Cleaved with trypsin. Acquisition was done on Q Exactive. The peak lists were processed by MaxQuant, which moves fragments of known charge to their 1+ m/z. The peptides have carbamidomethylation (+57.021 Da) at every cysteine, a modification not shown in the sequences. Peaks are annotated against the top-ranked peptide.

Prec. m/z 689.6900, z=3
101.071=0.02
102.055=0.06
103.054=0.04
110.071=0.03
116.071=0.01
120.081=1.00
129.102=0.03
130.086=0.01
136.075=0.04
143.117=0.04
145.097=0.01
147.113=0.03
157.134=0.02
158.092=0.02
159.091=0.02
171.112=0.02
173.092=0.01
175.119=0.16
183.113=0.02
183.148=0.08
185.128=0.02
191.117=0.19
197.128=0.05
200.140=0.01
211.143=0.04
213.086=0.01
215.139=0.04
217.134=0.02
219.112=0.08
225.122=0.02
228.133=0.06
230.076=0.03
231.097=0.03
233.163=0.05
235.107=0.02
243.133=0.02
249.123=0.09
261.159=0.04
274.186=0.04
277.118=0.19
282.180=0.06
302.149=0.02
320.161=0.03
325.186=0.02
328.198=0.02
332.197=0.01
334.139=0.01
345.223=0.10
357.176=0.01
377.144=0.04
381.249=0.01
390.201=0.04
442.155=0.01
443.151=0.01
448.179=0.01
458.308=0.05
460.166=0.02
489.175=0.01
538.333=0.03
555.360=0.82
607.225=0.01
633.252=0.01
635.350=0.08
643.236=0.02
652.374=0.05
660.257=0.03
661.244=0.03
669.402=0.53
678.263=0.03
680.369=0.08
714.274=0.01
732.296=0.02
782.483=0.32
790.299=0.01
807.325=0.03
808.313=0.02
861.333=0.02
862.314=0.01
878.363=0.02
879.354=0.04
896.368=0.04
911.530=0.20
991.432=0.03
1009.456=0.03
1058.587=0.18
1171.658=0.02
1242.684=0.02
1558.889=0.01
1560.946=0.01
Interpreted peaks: 175.119 [y1]; 274.186 [y2]; 345.223 [y3]; 458.308 [y4]; 555.360 [y5]; 669.402 [y6]; 782.483 [y7]; 911.530 [y8]; 1058.587 [y9]; 219.112 [b2]; 320.161 [b3]; 678.263 [b6]; 896.368 [b8]; 1009.456 [b9]; 158.092 [y1-17]; 328.198 [y3-17]; 538.333 [y5-17]; 652.374 [y6-17]; 302.149 [b3-18]; 660.257 [b6-18]; 661.244 [b6-17]; 807.325 [b7-18]; 808.313 [b7-17]; 878.363 [b8-18]; 879.354 [b8-17]; 191.117 [a2]; 143.117 [int AV-28]; 157.134 [int AL-28]; 171.112 [int AV]; 183.148 [int PL-28]; 185.128 [int AL]; 200.140 [int IN-28]; 211.143 [int PL]; 213.086 [int TE-18]; 215.139 [int EI-28]; 225.122 [int EI-18]; 228.133 [int IN]; 230.076 [int ND]; 231.097 [int TE]; 233.163 [int LF-28]; 243.133 [int EI]; 249.123 [int FT]; 261.159 [int LF]; 277.118 [int FE]; 282.180 [int PLA]; 325.186 [int INP]; 332.197 [int FAL]; 334.139 [int DFA]; 357.176 [int EIN]; 377.144 [int NDF]; 381.249 [int PLAV]; 390.201 [int LFE]; 448.179 [int NDFA]; 460.166 [int TEND]; 102.055 [immonium E]; 120.081 [immonium F]
Proposed sequence: AFTENDFALFEINPLAVR - almost certain, 99%
Mods: none; Error: +0.4 ppm; Matched intensity: 87%; Stretches of unproven order: A1-F2, E4-D6, F7-A8